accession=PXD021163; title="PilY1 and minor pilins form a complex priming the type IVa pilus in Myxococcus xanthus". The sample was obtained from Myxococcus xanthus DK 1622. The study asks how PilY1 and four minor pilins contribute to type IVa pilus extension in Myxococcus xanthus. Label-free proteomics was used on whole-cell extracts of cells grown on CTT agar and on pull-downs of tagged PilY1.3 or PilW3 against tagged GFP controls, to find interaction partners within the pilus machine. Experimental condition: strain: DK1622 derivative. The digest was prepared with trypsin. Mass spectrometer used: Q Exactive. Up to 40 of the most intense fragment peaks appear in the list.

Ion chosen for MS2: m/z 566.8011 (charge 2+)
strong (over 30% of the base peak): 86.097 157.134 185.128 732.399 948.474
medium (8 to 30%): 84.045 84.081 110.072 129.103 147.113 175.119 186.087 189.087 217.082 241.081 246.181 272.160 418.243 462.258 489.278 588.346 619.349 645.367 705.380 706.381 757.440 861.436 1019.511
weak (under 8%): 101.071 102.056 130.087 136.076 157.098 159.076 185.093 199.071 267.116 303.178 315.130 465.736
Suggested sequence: IASESGVASGVR, probability 0.99
Modifications: none
Chemical formula: C46H81N15O18
Calculated monoisotopic mass: 1131.5884 Da
Precursor error: -0.7 ppm
Intensity explained: 75%
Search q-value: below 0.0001
From protein: Alanine--tRNA ligase (alaS, Q1D084)
Residues: 702-713
Observed mass: 1131.588 Da
Assignments: 84.05: immonium E-H2O | 86.10: immonium L/I | 102.06: immonium E | 129.10: int GV-CO | 157.10: int GV | 157.13: a2 | 159.08: int AS | 175.12: y1 | 185.13: b2 | 189.09: int SE-CO | 199.07: int SE-H2O | 217.08: int SE | 272.16: b3 | 418.24: y4 | 465.74: y10-H2O^2 | 489.28: y5 | 588.35: y6 | 645.37: y7 | 732.40: y8 | 861.44: y9 | 948.47: y10 | 1019.51: y11